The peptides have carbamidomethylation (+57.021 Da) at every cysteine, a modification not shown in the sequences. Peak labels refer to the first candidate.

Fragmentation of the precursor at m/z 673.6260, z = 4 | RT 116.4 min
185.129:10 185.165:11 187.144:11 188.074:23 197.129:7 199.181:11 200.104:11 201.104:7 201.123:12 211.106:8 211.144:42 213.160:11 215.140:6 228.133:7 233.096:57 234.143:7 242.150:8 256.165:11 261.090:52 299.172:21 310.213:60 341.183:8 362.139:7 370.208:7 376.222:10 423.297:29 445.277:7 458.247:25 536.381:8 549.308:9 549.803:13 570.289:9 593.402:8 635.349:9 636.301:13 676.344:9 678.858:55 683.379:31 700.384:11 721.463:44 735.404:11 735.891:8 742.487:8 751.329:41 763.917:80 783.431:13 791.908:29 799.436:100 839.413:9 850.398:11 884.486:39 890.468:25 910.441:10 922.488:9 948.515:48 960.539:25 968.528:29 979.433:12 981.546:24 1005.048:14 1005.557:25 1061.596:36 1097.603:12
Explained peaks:
458.247 → y3
700.384 → y5
960.539 → y7
1097.603 → y8
549.308 → y8^2+
635.349 → y10^2+
678.858 → y11^2+
735.404 → y12^2+
763.917 → y13^2+
799.436 → y14^2+
884.486 → y16^2+
948.515 → y18^2+
1005.048 → y19^2+
1061.596 → y20^2+
261.090 → b2
570.289 → b5
683.379 → b6
981.546 → b10
233.096 → a2
185.129 → internal LA
185.165 → internal IV-CO
201.123 → internal LS
211.144 → internal PI
213.160 → internal IV
228.133 → internal LN
242.150 → internal LGA
299.172 → internal LGAG
310.213 → internal PIV
423.297 → internal PIVI
536.381 → internal PIVIL
593.402 → internal PIVILG
1005.557 → y19^2+ isotope
Match: MEPIVILGAGLAGLSTAHFLNKPWR (firm)
Calculated mass: 2690.4730 Da
Precursor neutral mass: 2690.475 Da
Order not shown by the fragments: M1-E2, P3-V5, G8-A9, T16-A17, F19-L20, N21-K22, P23-R25

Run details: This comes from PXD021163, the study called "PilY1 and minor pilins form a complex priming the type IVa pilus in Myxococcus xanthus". Sample: Myxococcus xanthus DK 1622. Sample details: strain: DK1622 derivative. The proteins underwent trypsin digestion. MS instrument: Q Exactive.